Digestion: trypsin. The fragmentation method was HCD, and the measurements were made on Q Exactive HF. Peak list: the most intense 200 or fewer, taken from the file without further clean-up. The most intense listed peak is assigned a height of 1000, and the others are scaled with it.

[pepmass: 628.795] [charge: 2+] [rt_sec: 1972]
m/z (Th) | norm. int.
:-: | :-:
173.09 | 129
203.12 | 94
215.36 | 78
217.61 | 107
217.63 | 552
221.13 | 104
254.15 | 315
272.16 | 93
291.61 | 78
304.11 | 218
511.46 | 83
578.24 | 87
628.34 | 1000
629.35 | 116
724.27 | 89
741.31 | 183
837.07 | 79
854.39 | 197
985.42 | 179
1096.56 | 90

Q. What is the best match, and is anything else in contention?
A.
#1 ATVMLYDDSNK	almost certain, 99%

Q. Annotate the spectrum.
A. y5 at 578.24, y6 at 741.31, y7 at 854.39, y8 at 985.42, b2 at 173.09, b3 at 272.16, y6-NH3 at 724.27, b3-H2O at 254.15

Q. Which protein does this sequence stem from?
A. Vasodilator-stimulated phosphoprotein (VASP, Q2TA49), residues 11 to 21.

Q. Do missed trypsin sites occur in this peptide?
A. None present.

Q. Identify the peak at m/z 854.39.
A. The annotation at m/z 854.39 is y7, which stands for the last 7 residues (LYDDSNK), charge 1+.

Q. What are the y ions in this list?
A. y5, y6, y7 and y8.